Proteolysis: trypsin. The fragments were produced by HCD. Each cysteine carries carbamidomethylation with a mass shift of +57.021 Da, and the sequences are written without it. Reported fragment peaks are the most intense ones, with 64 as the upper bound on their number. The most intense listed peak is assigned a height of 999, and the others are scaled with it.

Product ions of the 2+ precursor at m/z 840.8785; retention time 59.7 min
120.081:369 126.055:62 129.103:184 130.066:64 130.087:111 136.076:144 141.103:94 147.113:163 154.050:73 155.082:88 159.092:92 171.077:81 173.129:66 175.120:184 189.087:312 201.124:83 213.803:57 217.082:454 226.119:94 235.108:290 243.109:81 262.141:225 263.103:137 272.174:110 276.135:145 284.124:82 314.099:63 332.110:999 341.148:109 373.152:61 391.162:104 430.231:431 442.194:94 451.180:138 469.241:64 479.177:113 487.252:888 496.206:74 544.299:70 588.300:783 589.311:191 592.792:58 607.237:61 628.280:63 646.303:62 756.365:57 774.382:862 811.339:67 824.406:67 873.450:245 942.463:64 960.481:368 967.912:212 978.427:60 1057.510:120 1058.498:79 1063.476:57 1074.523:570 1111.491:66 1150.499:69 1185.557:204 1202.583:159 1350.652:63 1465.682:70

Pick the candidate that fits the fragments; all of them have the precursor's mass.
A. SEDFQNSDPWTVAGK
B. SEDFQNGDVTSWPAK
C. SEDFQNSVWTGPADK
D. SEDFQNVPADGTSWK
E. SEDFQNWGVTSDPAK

C
b and y ions with a match: 9 for A, 8 for B, 14 for C, 8 for D and 9 for E.

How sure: near certain
Assigned peaks:
imm. F 120.081
y1-H2O 129.103
y1-NH3 130.087
y1 147.113
int. GP 155.082
imm. W 159.092
a2 189.087
b2 217.082
int. GPA 226.119
int. DF-CO 235.108
int. QN 243.109
y2 262.141
int. DF 263.103
int. FQ 276.135
int. PAD 284.124
b3-H2O 314.099
b3 332.110
int. GPAD 341.148
int. DFQ 391.162
y4 430.231
y5-H2O 469.241
b4 479.177
y5 487.252
y6 588.300
y11-H2O^2 592.792
b5 607.237
y7-H2O 756.365
y7 774.382
y8 873.450
y9-H2O 942.463
y9 960.481
y10 1074.523
y11-NH3 1185.557
y11 1202.583